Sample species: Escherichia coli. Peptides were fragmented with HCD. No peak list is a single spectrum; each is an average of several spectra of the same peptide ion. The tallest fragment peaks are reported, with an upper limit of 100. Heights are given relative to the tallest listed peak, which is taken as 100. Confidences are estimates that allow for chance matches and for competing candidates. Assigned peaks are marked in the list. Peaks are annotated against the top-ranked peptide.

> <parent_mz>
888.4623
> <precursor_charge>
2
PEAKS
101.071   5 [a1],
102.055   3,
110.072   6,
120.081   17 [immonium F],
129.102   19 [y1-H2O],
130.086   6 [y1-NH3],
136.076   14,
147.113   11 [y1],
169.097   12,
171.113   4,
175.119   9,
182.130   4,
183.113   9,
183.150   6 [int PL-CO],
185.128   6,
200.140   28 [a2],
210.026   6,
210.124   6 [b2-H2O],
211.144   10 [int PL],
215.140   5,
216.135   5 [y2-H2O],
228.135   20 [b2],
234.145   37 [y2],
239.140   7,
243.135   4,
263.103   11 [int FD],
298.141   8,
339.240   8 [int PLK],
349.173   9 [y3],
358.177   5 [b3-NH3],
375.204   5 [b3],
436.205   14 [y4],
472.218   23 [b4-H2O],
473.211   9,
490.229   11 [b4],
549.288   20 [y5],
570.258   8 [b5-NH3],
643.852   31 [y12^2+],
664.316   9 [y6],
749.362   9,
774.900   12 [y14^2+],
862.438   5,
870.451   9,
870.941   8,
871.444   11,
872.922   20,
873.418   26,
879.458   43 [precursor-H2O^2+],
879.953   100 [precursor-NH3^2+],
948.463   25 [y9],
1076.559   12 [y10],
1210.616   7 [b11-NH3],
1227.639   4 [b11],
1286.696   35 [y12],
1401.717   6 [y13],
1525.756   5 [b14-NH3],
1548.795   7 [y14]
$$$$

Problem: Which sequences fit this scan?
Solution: QVFDPLKGNIDLSDSK - near certain

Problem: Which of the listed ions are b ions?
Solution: b2, b3, b4 and b11.